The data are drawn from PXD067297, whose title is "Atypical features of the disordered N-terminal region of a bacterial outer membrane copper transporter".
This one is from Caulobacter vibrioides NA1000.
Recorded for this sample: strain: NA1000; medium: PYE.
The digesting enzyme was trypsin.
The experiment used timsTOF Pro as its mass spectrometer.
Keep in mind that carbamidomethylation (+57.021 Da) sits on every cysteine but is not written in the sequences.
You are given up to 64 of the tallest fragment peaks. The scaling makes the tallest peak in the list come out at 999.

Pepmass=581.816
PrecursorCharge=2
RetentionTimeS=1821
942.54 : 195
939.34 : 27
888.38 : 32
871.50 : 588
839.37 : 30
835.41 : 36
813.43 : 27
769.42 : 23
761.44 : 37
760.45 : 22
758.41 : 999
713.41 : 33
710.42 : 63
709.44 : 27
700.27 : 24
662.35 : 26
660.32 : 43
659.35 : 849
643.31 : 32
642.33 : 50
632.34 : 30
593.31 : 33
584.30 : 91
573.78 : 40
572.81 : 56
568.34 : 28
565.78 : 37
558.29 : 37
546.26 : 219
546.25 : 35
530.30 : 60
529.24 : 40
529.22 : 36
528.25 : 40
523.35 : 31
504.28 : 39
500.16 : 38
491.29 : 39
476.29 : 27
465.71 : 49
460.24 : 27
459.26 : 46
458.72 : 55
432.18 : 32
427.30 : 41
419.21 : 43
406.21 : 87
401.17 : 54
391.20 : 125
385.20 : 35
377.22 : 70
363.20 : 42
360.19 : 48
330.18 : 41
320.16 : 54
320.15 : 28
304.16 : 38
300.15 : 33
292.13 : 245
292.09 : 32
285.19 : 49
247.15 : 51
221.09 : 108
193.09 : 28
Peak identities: 304.16 = y2 +ER, 546.26 = y4 +QN, 659.35 = y5 +L, 330.18 = y5++, 758.41 = y6 +V, 871.50 = y7 +L, 942.54 = y8 +A, 221.09 = b2 +GY, 292.13 = b3 +A, 504.28 = b5 +LV, 401.17 = y3-NH3, 528.25 = y4-H2O, 529.24 = y4-NH3, 642.33 = y5-NH3, 193.09 = a2, 476.29 = a5, 572.81 = precursor-H2O++
Plausible peptides:
  GYALVLQNER 99%
Molecular formula: C51H83N15O16; Calculated mass: 1161.6142 Da; Cleavages seen: 6 of 9; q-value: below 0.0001; Protein match: Acyl esterase protein (CCNA_00989, A0A0H3C6W3); Species: Caulobacter vibrioides; Observed mass: 1161.617 Da; Order taken from the database: G1-Y2, Q7-N8, E9-R10